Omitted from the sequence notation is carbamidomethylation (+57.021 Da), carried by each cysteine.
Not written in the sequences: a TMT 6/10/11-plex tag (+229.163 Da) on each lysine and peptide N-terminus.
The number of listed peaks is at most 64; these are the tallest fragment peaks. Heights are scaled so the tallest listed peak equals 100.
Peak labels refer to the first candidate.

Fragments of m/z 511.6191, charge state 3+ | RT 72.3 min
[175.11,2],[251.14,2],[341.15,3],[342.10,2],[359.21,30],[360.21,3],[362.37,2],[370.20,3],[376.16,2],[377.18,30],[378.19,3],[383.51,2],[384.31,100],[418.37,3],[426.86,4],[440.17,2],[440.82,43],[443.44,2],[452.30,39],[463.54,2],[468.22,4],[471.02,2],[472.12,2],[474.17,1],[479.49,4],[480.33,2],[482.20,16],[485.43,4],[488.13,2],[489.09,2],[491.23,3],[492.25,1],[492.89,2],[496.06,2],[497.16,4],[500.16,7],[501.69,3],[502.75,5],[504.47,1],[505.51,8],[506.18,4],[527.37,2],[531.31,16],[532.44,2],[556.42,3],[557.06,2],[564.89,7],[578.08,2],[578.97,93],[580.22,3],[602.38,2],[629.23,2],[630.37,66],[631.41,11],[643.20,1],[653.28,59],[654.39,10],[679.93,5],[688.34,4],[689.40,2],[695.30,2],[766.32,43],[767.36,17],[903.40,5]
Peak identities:
175.11	y1 +R
377.18	y2 +W(+15.99)
506.18	y3 +E
653.28	y4 +F
766.32	y5 +L
903.40	y6 +H
452.30	y6 2+
418.37	b2 +TS
531.31	b3 +I
630.37	b4 +V
384.31	b5 2+ +H
440.82	b6 2+ +L
578.97	b8 2+ +FE
679.93	b9 2+ +W(+15.99)
359.21	y2-H2O
378.19	y2 13C
532.44	b3 13C
631.41	b4 13C
654.39	y4 13C
Proposed sequence: TSIVHLFEW(+15.99)R - high
Modified residues: oxidation on W9 | Calculated monoisotopic mass: 1531.8350 Da | Precursor mass error: +0.3 ppm | Bonds covered: 8 of 9 | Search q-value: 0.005 | Precursor neutral mass: 1531.835 Da | Order not fixed by the main ion series: T1-S2

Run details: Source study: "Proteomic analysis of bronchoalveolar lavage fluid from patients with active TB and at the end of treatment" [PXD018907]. Sample: Homo sapiens. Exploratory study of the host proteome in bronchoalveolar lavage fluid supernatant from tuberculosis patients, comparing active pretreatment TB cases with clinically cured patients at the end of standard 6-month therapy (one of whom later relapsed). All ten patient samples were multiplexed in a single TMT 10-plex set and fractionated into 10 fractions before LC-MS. Conditions of this sample: material: bronchoalveolar lavage fluid supernatant; mixed groups: active TB pretreatment and end of treatment in one TMT set; extract: albumin and IgG depleted, C18 StageTip fractionated peptides; fraction: fraction 8. Protease for the digest: trypsin. MS instrument: Orbitrap Fusion Lumos | fragmentation: CID. Fragment m/z values are accurate only to about 0.5.